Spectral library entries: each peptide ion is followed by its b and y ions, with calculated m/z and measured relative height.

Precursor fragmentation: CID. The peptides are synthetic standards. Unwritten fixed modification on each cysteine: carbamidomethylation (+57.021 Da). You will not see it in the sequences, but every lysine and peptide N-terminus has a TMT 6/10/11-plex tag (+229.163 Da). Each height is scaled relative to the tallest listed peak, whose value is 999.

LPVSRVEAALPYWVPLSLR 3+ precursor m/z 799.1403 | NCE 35
288.203; 10 (y2)
342.724; 30 (y6++)
343.254; 300 (b1)
375.235; 20 (y3)
391.758; 80 (b5++)
440.307; 20 (b2)
441.292; 30 (b6++)
488.319; 40 (y4)
505.813; 230 (b7++)
517.295; 30 (y8++)
539.375; 70 (b3)
541.332; 90 (b8++)
565.821; 80 (y9++)
576.851; 509 (b9++)
585.372; 460 (y5)
622.364; 40 (y10++)
626.407; 60 (b4)
633.393; 999 (b10++)
657.882; 30 (y11++)
681.919; 180 (b11++)
684.440; 220 (y6)
693.401; 30 (y12++)
757.922; 90 (y13++)
763.451; 440 (b12++)
782.509; 180 (b5)
856.490; 430 (b13++)
870.520; 290 (y7)
881.577; 30 (b6)
885.507; 20 (y15++)
906.024; 649 (b14++)
929.023; 20 (y16++)
954.551; 50 (b15++)
978.557; 20 (y17++)
1010.620; 100 (b7)
1027.083; 949 (y18++)
1033.583; 160 (y8)
1054.609; 60 (b17++)
1081.657; 30 (b8)
1111.151; 110 (b18++)
1130.636; 829 (y9)
1152.694; 100 (b9)
1243.720; 80 (y10)
1265.778; 270 (b10)
1314.757; 40 (y11)
1385.794; 130 (y12)
1514.837; 20 (y13)
1525.894; 30 (b12)
1613.905; 30 (y14)
1811.042; 20 (b14)

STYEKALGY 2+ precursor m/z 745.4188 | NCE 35
317.202; 50 (b1)
418.250; 40 (b2)
534.310; 330 (b5++)
569.829; 769 (b6++)
581.313; 40 (b3)
626.371; 999 (b7++)
654.882; 490 (b8++)
710.356; 160 (b4)
780.482; 160 (y5)
909.524; 70 (y6)
1067.614; 20 (b5)
1072.588; 80 (y7)
1138.651; 20 (b6)
1173.635; 80 (y8)

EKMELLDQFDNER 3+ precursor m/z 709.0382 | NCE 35
358.739; 30 (b2++)
359.213; 30 (b1)
418.204; 210 (y3)
424.259; 40 (b3++)
488.781; 300 (b4++)
533.231; 30 (y4)
545.323; 190 (b5++)
601.865; 150 (b6++)
659.378; 999 (b7++)
680.300; 80 (y5)
723.407; 130 (b8++)
796.942; 70 (b9++)
808.358; 260 (y6)
854.455; 490 (b10++)
883.951; 50 (y12++)
911.477; 80 (b11++)
923.385; 90 (y7)
975.998; 120 (b12++)
976.554; 110 (b4)
1036.469; 70 (y8)
1089.638; 10 (b5)
1149.553; 50 (y9)
1317.749; 10 (b7)

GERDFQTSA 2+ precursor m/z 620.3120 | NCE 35
278.135; 73 (y3)
287.192; 122 (b1)
344.185; 999 (b4++)
416.234; 292 (b2)
417.719; 171 (b5++)
477.220; 49 (y8++)
481.748; 609 (b6++)
532.272; 658 (b7++)
553.262; 390 (y5)
572.335; 122 (b3)
575.788; 658 (b8++)
687.362; 634 (b4)
824.390; 219 (y7)
834.431; 73 (b5)
953.432; 24 (y8)
962.489; 195 (b6)
1063.537; 49 (b7)

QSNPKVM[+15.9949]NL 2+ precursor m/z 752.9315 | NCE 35
358.229; 321 (b1)
393.180; 24 (y3)
445.261; 178 (b2)
492.249; 12 (y4)
507.311; 380 (b5++)
530.805; 12 (y7++)
556.845; 999 (b6++)
559.304; 606 (b3)
630.363; 416 (b7++)
656.357; 285 (b4)
687.384; 963 (b8++)
849.507; 24 (y5)
946.559; 500 (y6)
1013.614; 83 (b5)
1060.602; 131 (y7)
1112.683; 107 (b6)
1147.634; 333 (y8)
1259.718; 12 (b7)

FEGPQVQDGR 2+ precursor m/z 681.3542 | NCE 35
232.140; 460 (y2)
347.167; 70 (y3)
377.239; 90 (b1)
475.226; 30 (y4)
506.281; 280 (b2)
563.303; 80 (b3)
574.294; 30 (y5)
660.355; 20 (b4)
788.414; 90 (b5)
799.406; 50 (y7)
856.427; 310 (y8)
887.482; 150 (b6)
985.470; 90 (y9)
1015.541; 140 (b7)
1130.568; 999 (b8)
1187.589; 60 (b9)

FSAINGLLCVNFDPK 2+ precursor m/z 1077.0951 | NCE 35
376.276; 70 (y1)
377.239; 30 (b1)
464.271; 30 (b2)
473.328; 999 (y2)
535.308; 70 (b3)
588.355; 20 (y3)
648.392; 80 (b4)
667.871; 10 (y9++)
735.424; 20 (y4)
762.435; 90 (b5)
819.456; 90 (b6)
849.467; 70 (y5)
888.979; 20 (y14++)
932.540; 170 (b7)
948.535; 50 (y6)
1045.624; 380 (b8)
1108.566; 70 (y7)
1205.655; 80 (b9)
1221.650; 60 (y8)
1304.723; 110 (b10)
1334.734; 20 (y9)
1391.755; 70 (y10)
1418.766; 50 (b11)
1505.798; 50 (y11)
1565.835; 40 (b12)
1618.882; 20 (y12)
1680.862; 729 (b13)
1776.952; 20 (y14)
1777.914; 20 (b14)

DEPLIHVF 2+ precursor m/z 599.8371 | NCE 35
265.155; 10 (y2)
345.197; 10 (b1)
402.214; 70 (y3)
467.763; 999 (b6++)
474.240; 30 (b2)
515.298; 10 (y4)
517.298; 719 (b7++)
684.377; 50 (b4)
725.434; 20 (y6)
797.461; 350 (b5)
934.520; 30 (b6)

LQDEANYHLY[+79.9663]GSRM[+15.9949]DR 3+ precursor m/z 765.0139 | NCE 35
290.146; 10 (y2)
340.661; 20 (y5++)
343.254; 40 (b1)
369.172; 40 (y6++)
437.181; 40 (y3)
471.313; 90 (b2)
490.686; 30 (y7++)
547.228; 110 (y8++)
586.340; 819 (b3)
593.282; 50 (y4)
600.796; 300 (b8++)
615.758; 110 (y9++)
657.338; 360 (b9++)
680.314; 190 (y5)
697.290; 160 (y10++)
715.382; 300 (b4)
754.311; 160 (y11++)
778.853; 310 (b10++)
786.419; 100 (b5)
789.830; 180 (y12++)
807.364; 50 (b11++)
854.351; 370 (y13++)
900.462; 270 (b6)
911.864; 70 (y14++)
928.930; 150 (b13++)
975.894; 20 (y15++)
980.366; 230 (y7)
1002.448; 80 (b14++)
1059.961; 999 (b15++)
1063.526; 360 (b7)
1093.450; 110 (y8)
1200.585; 60 (b8)
1230.509; 30 (y9)
1313.669; 20 (b9)